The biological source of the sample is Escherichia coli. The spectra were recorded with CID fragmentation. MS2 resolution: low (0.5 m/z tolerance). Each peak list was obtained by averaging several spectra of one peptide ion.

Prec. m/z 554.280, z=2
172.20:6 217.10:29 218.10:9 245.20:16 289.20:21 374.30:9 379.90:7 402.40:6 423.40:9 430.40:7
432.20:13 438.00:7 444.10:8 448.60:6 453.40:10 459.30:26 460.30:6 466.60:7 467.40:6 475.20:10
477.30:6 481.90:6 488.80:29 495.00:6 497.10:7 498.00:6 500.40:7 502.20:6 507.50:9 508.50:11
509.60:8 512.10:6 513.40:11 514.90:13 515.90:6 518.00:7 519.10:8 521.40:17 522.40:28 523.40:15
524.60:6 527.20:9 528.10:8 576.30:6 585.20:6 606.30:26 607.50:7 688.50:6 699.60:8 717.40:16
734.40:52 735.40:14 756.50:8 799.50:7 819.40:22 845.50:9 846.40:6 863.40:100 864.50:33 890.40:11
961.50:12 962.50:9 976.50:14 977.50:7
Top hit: MLEQM(ox)GIAAK [high]
Explained intensity: 58%
Bond coverage: 9 of 9
Residues the ladder does not order: none
What each peak is: 217.10 [a2] | 245.20 [b2] | 289.20 [y3] | 374.30 [b3] | 402.40 [y4] | 423.40 [y8-H2O²⁺] | 432.20 [y8²⁺] | 459.30 [y5] | 460.30 [y5+i] | 488.80 [y9²⁺] | 502.20 [b4] | 606.30 [y6] | 717.40 [y7-NH3] | 734.40 [y7] | 735.40 [y7+i] | 819.40 [b7] | 863.40 [y8] | 864.50 [y8+i] | 890.40 [b8] | 961.50 [b9] | 962.50 [b9+i] | 976.50 [y9] | 977.50 [y9+i]